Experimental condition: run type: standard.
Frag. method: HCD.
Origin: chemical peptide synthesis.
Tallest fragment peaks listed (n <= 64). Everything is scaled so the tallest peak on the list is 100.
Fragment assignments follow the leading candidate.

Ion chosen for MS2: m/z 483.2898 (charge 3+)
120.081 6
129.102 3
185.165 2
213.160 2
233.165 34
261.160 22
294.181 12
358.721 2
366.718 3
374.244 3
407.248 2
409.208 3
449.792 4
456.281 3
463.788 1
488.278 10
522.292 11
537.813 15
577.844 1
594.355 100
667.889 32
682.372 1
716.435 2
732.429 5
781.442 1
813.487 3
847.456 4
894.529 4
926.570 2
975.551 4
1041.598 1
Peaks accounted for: {"594.355": "y10^2", "233.165": "a2", "667.889": "y11^2", "261.160": "b2", "537.813": "y9^2", "294.181": "y2", "522.292": "y4", "488.278": "y8^2", "120.081": "immonium F", "732.429": "y6", "847.456": "y7", "975.551": "y8", "129.102": "y1-H2O", "813.487": "b7", "374.244": "b3", "366.718": "y6^2", "456.281": "internal LVKD", "409.208": "y3", "716.435": "b6", "407.248": "b7^2", "185.165": "internal LV-CO", "213.160": "internal LV", "358.721": "b6^2", "926.570": "b8", "577.844": "b10^2", "463.788": "b8^2"}
Shortlist:
- LFLVKDPLLDFK 99%
Monoisotopic mass: 1446.8486 Da | Share of listed intensity explained: 96% | Residues whose order the peaks leave open: F11-K12